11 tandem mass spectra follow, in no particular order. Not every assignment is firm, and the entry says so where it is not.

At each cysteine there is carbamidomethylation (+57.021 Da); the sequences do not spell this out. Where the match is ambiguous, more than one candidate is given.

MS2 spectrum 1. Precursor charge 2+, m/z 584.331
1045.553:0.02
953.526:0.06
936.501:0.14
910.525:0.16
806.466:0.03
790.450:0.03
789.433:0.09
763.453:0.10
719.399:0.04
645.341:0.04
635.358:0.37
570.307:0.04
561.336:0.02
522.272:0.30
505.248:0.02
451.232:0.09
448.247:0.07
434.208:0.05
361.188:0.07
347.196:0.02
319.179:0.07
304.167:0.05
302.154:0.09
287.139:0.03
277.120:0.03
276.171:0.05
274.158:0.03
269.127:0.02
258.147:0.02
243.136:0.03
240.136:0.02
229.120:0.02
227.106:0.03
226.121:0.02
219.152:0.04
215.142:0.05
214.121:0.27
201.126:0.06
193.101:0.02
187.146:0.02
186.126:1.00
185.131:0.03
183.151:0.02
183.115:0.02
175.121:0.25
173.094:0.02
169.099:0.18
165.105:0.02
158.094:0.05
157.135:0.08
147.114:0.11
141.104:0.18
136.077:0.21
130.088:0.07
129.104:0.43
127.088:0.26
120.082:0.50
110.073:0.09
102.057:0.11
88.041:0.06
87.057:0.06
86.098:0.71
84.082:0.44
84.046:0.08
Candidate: [Acetyl]-NVFKIAFER with an M+2 precursor
Match probability: 95%
Alternative assignments: [Acetyl]-N[Deamidated]VFKIAFER with an M+1 precursor 5%
The 1 Da shift has two readings: isotope or deamidation.
Labelled peaks, taking the likeliest candidate: 175.121: y1 | 304.167: y2 | 451.232: y3 | 522.272: y4 | 635.358: y5 | 763.453: y6 | 910.525: y7 | 158.094: y1-NH3 | 287.139: y2-NH3 | 434.208: y3-NH3 | 505.248: y4-NH3 | 84.046: imm(E-H2O) | 84.082: imm(K-NH3) | 86.098: imm(L/I) | 87.057: imm(N) | 102.057: imm(E) | 120.082: imm(F)

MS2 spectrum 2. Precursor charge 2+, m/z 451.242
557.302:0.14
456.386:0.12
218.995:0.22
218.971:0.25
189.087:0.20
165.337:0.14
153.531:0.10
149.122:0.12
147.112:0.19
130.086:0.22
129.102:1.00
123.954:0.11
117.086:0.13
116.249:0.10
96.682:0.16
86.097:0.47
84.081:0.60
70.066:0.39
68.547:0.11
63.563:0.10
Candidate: unknown

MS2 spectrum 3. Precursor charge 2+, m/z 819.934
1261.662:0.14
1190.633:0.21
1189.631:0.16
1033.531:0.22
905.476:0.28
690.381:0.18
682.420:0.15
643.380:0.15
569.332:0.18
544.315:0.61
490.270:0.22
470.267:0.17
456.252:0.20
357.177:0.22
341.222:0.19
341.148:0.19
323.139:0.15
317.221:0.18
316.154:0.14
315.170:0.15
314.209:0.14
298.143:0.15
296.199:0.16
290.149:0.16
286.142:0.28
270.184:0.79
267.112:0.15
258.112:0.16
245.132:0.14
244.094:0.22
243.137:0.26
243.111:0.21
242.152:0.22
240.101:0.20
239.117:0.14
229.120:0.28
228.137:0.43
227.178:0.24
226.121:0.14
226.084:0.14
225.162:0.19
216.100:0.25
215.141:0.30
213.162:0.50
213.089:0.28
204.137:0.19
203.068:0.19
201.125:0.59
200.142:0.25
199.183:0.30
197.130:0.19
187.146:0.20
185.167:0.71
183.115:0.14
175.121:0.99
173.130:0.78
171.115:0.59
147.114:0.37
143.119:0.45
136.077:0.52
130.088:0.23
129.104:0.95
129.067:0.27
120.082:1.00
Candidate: no reliable match

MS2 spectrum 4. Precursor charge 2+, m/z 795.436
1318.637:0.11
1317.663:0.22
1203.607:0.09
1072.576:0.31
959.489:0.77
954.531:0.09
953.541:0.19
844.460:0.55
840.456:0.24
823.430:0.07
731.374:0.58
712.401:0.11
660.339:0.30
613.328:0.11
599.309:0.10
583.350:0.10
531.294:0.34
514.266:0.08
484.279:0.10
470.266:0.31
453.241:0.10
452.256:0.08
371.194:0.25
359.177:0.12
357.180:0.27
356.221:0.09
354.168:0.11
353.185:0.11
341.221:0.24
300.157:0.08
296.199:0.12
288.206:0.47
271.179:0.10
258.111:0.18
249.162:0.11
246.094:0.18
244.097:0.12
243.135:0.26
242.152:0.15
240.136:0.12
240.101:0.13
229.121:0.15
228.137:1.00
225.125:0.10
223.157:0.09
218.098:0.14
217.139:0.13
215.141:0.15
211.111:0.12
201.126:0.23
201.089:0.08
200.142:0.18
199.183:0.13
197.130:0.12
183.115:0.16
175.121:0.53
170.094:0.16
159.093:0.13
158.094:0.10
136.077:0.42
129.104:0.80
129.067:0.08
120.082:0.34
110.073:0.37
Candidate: unknown

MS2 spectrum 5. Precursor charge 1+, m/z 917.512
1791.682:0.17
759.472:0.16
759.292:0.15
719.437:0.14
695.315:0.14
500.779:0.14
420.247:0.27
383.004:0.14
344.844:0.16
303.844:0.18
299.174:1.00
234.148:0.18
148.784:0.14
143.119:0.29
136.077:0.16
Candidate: not identified

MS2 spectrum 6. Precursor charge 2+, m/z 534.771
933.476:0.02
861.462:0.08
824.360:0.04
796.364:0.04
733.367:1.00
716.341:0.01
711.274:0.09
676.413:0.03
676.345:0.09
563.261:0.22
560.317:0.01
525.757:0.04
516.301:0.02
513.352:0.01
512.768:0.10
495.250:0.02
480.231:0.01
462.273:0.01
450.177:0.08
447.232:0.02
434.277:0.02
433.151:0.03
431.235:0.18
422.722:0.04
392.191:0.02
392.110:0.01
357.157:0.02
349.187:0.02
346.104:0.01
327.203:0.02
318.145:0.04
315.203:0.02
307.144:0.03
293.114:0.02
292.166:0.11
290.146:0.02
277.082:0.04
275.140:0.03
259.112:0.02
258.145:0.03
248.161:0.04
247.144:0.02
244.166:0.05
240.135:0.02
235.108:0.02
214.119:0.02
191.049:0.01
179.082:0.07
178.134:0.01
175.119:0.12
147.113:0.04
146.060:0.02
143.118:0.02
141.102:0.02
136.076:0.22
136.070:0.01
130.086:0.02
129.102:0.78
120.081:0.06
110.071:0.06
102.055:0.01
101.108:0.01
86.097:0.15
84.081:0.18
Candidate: [Acetyl]-YKGIICDR with an M+2 precursor
Match probability: 90%
Labelled peaks: 175.119: y1 | 290.146: y2 | 450.177: y3 | 563.261: y4 | 676.345: y5 | 733.367: y6 | 861.462: y7 | 431.235: y7^2+ | 433.151: y3-NH3 | 716.341: y6-NH3 | 422.722: y7-NH3^2+ | 84.081: imm(K-NH3) | 86.097: imm(L/I) | 101.108: imm(K) | 136.076: imm(Y)

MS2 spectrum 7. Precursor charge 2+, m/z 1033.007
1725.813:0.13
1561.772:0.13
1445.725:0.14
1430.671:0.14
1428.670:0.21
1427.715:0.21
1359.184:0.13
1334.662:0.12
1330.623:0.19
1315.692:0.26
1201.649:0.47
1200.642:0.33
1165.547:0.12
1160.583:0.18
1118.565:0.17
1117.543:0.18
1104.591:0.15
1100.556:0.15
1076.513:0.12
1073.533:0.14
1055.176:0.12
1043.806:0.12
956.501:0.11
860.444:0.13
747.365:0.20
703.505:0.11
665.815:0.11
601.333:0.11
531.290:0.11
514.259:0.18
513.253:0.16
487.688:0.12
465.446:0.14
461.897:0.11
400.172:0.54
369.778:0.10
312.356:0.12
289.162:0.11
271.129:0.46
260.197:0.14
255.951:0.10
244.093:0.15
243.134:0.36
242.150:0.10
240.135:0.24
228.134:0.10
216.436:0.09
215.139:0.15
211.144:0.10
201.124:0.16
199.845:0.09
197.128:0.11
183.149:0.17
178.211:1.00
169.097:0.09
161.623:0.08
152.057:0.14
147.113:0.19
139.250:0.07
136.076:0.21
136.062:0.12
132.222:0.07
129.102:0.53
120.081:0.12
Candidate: unknown

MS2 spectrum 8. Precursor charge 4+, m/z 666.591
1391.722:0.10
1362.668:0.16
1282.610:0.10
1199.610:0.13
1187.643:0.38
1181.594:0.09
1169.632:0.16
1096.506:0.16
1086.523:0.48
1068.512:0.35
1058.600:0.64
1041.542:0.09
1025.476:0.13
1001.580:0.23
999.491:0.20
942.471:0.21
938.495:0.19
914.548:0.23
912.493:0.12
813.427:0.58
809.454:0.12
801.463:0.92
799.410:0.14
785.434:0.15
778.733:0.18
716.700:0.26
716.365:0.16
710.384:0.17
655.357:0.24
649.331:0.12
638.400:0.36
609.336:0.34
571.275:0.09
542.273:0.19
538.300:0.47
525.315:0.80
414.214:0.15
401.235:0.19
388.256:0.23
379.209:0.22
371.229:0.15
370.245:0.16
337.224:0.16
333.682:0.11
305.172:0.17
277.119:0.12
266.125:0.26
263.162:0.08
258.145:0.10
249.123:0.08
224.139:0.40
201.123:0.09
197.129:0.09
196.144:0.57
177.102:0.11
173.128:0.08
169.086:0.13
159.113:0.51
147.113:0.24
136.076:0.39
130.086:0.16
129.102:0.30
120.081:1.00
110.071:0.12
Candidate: not identified

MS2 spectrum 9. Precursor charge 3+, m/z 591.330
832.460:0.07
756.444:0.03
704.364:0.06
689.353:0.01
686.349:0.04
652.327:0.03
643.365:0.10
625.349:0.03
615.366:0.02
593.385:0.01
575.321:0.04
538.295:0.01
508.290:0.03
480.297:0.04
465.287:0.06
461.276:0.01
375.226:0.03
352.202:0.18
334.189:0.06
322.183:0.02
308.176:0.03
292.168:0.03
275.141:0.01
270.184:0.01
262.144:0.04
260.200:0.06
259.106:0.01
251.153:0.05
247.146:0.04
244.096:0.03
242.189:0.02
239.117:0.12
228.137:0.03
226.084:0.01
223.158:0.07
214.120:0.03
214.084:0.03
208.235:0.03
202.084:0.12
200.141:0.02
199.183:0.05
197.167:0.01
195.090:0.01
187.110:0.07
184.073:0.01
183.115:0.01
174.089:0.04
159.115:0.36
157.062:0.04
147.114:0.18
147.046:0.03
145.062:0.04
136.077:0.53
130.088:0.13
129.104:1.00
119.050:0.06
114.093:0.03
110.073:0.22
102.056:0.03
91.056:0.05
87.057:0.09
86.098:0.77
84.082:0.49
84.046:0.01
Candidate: none found

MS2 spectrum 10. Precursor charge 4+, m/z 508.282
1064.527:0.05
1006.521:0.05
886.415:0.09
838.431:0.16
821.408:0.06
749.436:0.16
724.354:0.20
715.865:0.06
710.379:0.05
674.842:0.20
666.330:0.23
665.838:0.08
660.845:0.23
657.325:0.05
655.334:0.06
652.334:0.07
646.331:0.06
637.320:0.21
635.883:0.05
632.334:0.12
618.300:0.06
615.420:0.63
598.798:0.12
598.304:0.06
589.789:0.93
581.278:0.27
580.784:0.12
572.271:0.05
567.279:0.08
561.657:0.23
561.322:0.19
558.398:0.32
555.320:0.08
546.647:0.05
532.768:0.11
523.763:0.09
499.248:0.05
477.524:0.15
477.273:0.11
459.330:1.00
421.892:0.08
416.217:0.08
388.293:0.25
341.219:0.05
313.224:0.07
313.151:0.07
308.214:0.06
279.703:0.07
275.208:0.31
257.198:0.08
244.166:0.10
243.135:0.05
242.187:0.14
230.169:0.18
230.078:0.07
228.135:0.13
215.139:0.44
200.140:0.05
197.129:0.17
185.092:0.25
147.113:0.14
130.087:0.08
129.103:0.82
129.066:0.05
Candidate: not identified

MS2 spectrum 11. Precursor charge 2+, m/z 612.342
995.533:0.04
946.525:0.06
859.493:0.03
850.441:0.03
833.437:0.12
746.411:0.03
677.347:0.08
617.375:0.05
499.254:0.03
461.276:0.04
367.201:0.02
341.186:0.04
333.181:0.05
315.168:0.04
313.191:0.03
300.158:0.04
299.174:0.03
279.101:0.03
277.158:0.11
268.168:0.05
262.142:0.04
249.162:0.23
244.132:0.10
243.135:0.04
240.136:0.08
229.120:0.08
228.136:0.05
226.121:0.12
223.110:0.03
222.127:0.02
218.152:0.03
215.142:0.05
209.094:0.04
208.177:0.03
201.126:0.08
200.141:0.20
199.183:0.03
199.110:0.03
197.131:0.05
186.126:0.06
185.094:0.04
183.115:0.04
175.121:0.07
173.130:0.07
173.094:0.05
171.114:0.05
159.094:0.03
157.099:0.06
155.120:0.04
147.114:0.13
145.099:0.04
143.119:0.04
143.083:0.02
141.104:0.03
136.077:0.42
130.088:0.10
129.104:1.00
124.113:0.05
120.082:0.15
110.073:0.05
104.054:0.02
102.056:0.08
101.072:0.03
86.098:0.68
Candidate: KN[Deamidated]FLLELSEK with an M+2 precursor
Match probability: 99%
Labelled peaks: 147.114: y1 | 244.132: b2 | 617.375: b5 | 746.411: b6 | 859.493: b7 | 946.525: b8 | 129.104: y1-H2O | 130.088: y1-NH3 | 226.121: b2-H2O | 86.098: imm(L/I) | 102.056: imm(E) | 120.082: imm(F)

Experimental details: The sample was obtained from Borreliella burgdorferi.